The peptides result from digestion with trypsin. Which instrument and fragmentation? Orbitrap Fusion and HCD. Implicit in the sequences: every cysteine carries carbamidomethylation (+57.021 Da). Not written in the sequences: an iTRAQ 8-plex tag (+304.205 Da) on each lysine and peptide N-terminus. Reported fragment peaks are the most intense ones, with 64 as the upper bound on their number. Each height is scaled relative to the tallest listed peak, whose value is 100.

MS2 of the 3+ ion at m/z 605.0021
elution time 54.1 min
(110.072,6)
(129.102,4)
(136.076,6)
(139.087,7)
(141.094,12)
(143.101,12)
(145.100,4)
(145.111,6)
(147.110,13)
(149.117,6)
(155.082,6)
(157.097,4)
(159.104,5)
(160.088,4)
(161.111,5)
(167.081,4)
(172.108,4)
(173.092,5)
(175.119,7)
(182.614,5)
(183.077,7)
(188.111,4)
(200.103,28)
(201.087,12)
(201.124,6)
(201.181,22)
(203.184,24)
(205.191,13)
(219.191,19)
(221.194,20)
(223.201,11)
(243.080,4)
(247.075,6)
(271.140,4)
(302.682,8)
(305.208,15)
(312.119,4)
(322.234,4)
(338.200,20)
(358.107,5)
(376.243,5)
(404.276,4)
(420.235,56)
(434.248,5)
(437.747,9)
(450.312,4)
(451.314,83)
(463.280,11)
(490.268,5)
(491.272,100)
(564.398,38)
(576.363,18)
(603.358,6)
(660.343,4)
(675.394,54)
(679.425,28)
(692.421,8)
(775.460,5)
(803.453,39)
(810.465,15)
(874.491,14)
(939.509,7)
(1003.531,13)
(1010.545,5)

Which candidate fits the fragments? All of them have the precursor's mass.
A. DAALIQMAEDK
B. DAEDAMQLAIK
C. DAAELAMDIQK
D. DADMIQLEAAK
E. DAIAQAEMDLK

DAIAQAEMDLK (E).

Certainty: very strong, 99%
What each peak is: 451.314 is y1 +K | 564.398 is y2 +L | 679.425 is y3 +D | 810.465 is y4 +M | 939.509 is y5 +E | 1010.545 is y6 +A | 420.235 is b1 +D | 491.272 is b2 +A | 675.394 is b4 +IA | 803.453 is b5 +Q | 874.491 is b6 +A | 1003.531 is b7 +E | 463.280 is a2 | 576.363 is a3 | 775.460 is a5 | 172.108 is int(AQ-CO) | 173.092 is int(AE-CO) | 183.077 is int(AE-H2O) | 200.103 is int(AQ) | 201.087 is int(AE) | 247.075 is int(MD) | 271.140 is int(AQA)